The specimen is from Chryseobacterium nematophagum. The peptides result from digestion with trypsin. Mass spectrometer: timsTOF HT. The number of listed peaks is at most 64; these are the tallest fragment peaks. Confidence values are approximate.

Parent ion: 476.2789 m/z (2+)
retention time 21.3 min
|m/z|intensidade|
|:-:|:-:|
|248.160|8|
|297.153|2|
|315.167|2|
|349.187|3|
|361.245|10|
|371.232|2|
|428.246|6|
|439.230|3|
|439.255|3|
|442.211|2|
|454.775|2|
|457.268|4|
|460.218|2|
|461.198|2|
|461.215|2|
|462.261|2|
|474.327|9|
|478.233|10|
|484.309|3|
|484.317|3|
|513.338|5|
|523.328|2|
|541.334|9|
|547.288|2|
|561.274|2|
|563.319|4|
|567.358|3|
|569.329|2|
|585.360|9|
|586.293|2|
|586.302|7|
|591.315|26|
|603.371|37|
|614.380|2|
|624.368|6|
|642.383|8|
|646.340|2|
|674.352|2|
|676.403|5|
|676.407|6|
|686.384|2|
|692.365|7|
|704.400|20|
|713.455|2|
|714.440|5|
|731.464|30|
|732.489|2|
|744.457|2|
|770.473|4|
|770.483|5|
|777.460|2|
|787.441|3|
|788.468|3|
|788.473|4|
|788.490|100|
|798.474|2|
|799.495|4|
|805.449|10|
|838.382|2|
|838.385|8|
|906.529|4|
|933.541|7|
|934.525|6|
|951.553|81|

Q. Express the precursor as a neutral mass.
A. 950.543 Da [(m/z − 1.00728) × 2].

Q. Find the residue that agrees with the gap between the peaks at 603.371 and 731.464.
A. The residue mass of lysine (K) is 128.095, which matches the gap of 128.093.

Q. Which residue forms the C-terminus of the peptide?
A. K, lysine.

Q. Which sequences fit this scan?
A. YGKELLTK [0.99]

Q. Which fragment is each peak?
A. y2 at 248.16, y3 at 361.25, y4 at 474.33, y5 at 603.37, y6 at 731.46, y7 at 788.49, b3 at 349.19, b4 at 478.23, b5 at 591.32, b6 at 704.40, b7 at 805.45, y5-H2O at 585.36, y6-H2O at 713.46, y6-NH3 at 714.44, y7-H2O at 770.47, b4-H2O at 460.22, b4-NH3 at 461.20, b6-H2O at 686.38, b7-H2O at 787.44, a5 at 563.32, a6 at 676.40, parent at 951.55, internal-GKE-H2O at 297.15, internal-GKE at 315.17, internal-KEL at 371.23, internal-ELLT at 457.27